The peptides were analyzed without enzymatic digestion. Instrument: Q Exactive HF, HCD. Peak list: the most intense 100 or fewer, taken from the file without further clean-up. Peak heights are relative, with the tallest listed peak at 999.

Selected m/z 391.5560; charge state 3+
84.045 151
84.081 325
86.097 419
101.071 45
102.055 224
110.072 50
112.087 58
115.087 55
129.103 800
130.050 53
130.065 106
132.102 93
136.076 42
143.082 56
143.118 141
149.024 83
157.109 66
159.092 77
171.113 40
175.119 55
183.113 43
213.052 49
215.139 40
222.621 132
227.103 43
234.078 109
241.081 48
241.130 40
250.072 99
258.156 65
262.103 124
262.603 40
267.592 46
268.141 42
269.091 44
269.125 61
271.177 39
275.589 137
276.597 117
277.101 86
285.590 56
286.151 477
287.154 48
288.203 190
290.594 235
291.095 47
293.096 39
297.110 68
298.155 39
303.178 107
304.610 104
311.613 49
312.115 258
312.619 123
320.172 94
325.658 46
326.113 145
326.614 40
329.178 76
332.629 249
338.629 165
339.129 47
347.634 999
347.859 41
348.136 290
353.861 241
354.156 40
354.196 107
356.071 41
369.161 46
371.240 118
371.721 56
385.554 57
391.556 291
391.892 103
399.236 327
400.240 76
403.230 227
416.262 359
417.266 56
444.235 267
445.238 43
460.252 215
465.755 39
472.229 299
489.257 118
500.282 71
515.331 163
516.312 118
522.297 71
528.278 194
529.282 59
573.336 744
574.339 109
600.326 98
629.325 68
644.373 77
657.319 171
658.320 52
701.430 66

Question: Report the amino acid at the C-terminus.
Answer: Leucine or isoleucine, L/I.

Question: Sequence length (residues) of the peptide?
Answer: 9 residues long.

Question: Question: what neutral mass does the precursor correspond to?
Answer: (m/z − 1.00728) × 3 = 1171.646 Da.

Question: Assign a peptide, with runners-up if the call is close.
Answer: REWKGIDRL
Estimated probability: 0.99

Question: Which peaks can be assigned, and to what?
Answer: 132.102: y1+ +L; 288.203: y2+ +R; 403.230: y3+ +D; 516.312: y4+ +I; 573.336: y5+ +G; 701.430: y6+ +K; 286.151: b2+ +RE; 472.229: b3+ +W; 600.326: b4+ +K; 329.178: b5++ +G; 271.177: y2-NH3+; 268.141: b2-H2O+; 269.125: b2-NH3+; 320.172: b5-H2O++; 258.156: a2+; 444.235: a3+; 385.554: parent-H2O+++; 391.556: parent+++; 84.045: immonium E-H2O; 84.081: immonium K-NH3; 86.097: immonium L/I; 102.055: immonium E; 112.087: immonium R-NH3; 159.092: immonium W; 287.154: b2+ isotope; 391.892: parent+++ isotope; 445.238: a3+ isotope; 574.339: y5+ isotope

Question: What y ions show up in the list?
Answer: y1, y2, y3, y4, y5 and y6.

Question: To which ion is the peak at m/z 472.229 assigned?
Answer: It is b3+ at m/z 472.229: the first 3 residues (REW), charge 1+.

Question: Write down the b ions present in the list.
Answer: b2, b3, b4 and b5.